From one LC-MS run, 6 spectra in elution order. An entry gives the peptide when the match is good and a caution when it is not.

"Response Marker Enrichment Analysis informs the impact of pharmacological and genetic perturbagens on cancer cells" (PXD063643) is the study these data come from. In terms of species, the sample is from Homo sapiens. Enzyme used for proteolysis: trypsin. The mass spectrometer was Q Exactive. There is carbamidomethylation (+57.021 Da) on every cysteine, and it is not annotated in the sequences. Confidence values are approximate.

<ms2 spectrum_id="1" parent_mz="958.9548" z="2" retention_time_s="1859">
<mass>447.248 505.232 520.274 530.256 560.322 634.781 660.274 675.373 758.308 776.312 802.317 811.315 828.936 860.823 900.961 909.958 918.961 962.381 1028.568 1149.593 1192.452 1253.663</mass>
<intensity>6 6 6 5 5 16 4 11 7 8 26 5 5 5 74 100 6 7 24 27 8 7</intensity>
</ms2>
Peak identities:
y4	447.248
y6 +DL	675.373
y9 +PQK	1028.568
b5-H2O	530.256
p-H3PO4++	909.958
Candidate peptides:
1) YPSSISSS[Phospho]PQKDLTQAK (confidence 30%)
2) YPSSISS[Phospho]SPQKDLTQAK (confidence 5%)
3) YPSSIS[Phospho]SSPQKDLTQAK (confidence 5%)
4) YPSS[Phospho]ISSSPQKDLTQAK (confidence 5%)
5) another sequence or form (confidence 55%)
Positional isomers that this scan does not fully resolve.

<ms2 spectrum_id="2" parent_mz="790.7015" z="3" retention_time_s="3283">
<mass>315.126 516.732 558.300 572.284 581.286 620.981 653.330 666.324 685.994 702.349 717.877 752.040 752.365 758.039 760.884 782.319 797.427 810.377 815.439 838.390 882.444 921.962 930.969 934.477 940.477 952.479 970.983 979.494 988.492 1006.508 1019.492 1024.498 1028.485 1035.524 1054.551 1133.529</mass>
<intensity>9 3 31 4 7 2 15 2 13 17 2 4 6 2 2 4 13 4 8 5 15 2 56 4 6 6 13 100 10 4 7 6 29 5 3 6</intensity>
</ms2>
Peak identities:
y5	558.300
y7 +GS[Phospho]	782.319
y9++ +HL	516.732
y10 +T	1133.529
y16++	838.390
y19++ +PPW	1028.485
y19+++	685.994
b3 +QDA	315.126
y8-H3PO4	797.427
y9-H3PO4	934.477
y10-H3PO4	1035.524
y15-H3PO4++	760.884
y17-H3PO4++	882.444
y18-H3PO4++	930.969
y19-H3PO4++	979.494
y19-H2O++	1019.492
p-H3PO4+++	758.039
Candidate peptides:
1) QDAPPWGSGVELTHLGS[Phospho]PSAQR (confidence 85%)
2) another sequence or form (confidence 15%)
Modified residues: phosphorylation on S17

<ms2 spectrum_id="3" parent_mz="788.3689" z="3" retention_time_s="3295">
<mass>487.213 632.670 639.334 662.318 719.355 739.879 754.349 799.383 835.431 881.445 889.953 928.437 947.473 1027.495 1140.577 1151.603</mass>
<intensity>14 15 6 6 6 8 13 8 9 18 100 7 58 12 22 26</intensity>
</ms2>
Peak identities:
y5	662.318
y6 +H	799.383
y7 +E	928.437
y8 +V	1027.495
y9 +I	1140.577
y14++	889.953
y15++ +D	947.473
y14-NH3++	881.445
b4-H3PO4	487.213
Candidate peptides:
1) [Acetyl]-S[Phospho]FIDPYQHIIVEHQYSHK (confidence 90%)
Modified residues: acetylation on the N-terminus and phosphorylation on S1

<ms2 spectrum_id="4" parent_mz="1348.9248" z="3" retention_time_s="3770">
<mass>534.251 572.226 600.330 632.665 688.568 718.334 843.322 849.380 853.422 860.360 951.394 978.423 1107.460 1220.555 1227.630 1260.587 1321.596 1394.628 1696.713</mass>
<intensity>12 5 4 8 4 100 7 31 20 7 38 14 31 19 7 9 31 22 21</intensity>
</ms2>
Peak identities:
y5	534.251
y7 +PS	718.334
y8 +M	849.380
y9 +E	978.423
y10 +E	1107.460
y11 +L	1220.555
y12 +T	1321.596
b8	860.360
b8-NH3	843.322
Candidate peptides:
1) NQMGDSNISS[Phospho]PGLQPSTQLSNLGSTETLEEMPSGSQDK (confidence 20%)
2) NQMGDSNISSPGLQPSTQLSNLGS[Phospho]TETLEEMPSGSQDK (confidence 15%)
3) NQMGDSNISSPGLQPSTQLS[Phospho]NLGSTETLEEMPSGSQDK (confidence 5%)
4) NQMGDSNISSPGLQPS[Phospho]TQLSNLGSTETLEEMPSGSQDK (confidence 5%)
5) another sequence or form (confidence 55%)
Positional isomers that this scan does not fully resolve.

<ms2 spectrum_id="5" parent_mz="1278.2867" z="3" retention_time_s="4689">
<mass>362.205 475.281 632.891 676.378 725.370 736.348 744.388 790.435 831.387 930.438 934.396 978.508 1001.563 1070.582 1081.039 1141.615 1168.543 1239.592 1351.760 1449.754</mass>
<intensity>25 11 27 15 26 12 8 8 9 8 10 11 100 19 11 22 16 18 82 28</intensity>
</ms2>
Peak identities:
y4	362.205
y5 +L	475.281
y10	1001.563
y11 +S[Phospho]	1168.543
y12 +A	1239.592
y14 +PL	1449.754
y14++	725.370
b9	831.387
b10 +V	930.438
y11-H3PO4	1070.582
y12-H3PO4	1141.615
y14-H3PO4	1351.760
y14-H3PO4++	676.378
Candidate peptides:
1) ADTSSQGALVFLSKDYEIESQNPLAS[Phospho]PTNTLLGSAK (confidence 60%)
2) another sequence or form (confidence 40%)

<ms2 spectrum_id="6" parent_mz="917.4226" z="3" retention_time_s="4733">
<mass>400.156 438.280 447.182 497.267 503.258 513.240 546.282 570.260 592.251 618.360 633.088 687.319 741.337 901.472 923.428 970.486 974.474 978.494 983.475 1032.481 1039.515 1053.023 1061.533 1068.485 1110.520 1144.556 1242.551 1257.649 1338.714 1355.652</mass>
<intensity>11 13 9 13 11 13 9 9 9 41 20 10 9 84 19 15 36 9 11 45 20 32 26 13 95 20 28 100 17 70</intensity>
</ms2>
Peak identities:
y5	618.360
y8 +PAD	901.472
y9 +S[Phospho]	1068.485
y11 +SS	1242.551
y16++	923.428
y18++ +SM	1032.481
y20++ +GV	1110.520
b8	687.319
y9-H3PO4	970.486
y11-H3PO4	1144.556
y12-H3PO4	1257.649
y18-H3PO4++	983.475
y20-H3PO4++	1061.533
b6-H2O	513.240
b7-H2O	570.260
Candidate peptides:
1) SESGGLGVSMVEYVLSSS[Phospho]PADKLDSR (confidence 85%)
2) another sequence or form (confidence 15%)
Modified residues: phosphorylation on S18